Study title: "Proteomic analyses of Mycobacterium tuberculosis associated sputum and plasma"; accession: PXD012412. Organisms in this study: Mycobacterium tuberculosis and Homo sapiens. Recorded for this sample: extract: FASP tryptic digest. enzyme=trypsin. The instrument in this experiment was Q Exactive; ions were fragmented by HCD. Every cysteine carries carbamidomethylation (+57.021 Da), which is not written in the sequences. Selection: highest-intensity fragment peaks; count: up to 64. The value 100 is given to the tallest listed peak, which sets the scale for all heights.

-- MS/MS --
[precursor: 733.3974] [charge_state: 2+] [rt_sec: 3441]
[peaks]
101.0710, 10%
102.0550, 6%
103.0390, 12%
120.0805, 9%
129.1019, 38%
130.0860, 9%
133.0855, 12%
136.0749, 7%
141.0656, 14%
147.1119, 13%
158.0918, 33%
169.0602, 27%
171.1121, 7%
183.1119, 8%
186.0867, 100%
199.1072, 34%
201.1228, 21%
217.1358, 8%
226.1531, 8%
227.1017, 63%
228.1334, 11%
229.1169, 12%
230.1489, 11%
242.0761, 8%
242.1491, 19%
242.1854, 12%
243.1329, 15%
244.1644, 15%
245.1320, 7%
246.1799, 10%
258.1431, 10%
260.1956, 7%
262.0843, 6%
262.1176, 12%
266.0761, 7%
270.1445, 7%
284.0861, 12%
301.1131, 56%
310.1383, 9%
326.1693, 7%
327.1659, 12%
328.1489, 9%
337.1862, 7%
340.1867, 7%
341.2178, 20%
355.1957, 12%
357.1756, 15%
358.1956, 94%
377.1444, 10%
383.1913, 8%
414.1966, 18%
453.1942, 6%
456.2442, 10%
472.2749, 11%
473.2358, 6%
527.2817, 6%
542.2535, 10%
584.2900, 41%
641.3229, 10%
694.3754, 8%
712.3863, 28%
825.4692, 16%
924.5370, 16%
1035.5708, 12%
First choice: NADLQVLKPEPEL, 0.99
Modified residues: none
Chemical formula: C65H108N16O22
Precursor error: -1.5 ppm
Explained intensity: 71%
Bond coverage: 8 of 12
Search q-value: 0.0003
Protein match: Polymeric immunoglobulin receptor (PIGR, P01833)
Residues: 232-244
Taxon: Homo sapiens
Termini: one end was not made by the enzyme
Residues whose order the peaks leave open: N1-A2, P9-E10, P11-L13
Peaks accounted for: 358.20 -> y3+; 584.29 -> y5+; 712.39 -> y6+; 825.47 -> y7+; 924.54 -> y8+; 186.09 -> b2+; 301.11 -> b3+; 414.20 -> b4+; 542.25 -> b5+; 641.32 -> b6+; 243.13 -> y2-H2O+; 340.19 -> y3-H2O+; 694.38 -> y6-H2O+; 1035.57 -> y9-NH3+; 169.06 -> b2-NH3+; 284.09 -> b3-NH3+; 158.09 -> a2+; 199.11 -> int(PE-CO); 201.12 -> int(DL-CO); 226.15 -> int(KP); 227.10 -> int(PE); 228.13 -> int(QV); 229.12 -> int(DL); 242.15 -> int(LQ); 242.19 -> int(LK); 337.19 -> int(KPE-H2O); 341.22 -> int(LQV); 355.20 -> int(KPE); 357.18 -> int(DLQ); 453.19 -> int(PEPE); 456.24 -> int(DLQV); 101.07 -> immonium Q; 102.06 -> immonium E